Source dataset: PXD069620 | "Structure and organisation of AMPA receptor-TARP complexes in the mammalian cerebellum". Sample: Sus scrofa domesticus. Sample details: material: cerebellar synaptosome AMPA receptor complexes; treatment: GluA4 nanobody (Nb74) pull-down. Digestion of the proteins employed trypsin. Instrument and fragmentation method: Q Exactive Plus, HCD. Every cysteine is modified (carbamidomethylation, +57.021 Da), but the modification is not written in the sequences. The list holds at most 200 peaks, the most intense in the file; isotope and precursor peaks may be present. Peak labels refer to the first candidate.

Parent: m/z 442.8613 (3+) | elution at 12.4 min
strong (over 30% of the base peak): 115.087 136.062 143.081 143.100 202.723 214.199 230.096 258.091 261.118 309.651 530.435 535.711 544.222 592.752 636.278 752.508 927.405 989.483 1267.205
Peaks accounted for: 544.22 [y9(2+)]; 115.09 [a2]; 535.71 [y9-17(2+)]; 927.41 [y8]; 636.28 [y5]; 143.08 [b2]; 592.75 [y10(2+)]; 258.09 [internal PC]; 230.10 [internal PC-28]
Peptide call: AAPCGPHEATCR (confidence 0.90)
PTMs: only the fixed ones
Molecular formula: C52H83N19O18S2
Calculated monoisotopic mass: 1325.5605 Da
Intensity explained: 59%
Bonds covered: 4 of 11
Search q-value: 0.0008
Precursor neutral mass: 1325.562 Da
Order not fixed by the main ion series: G5-H7, E8-R12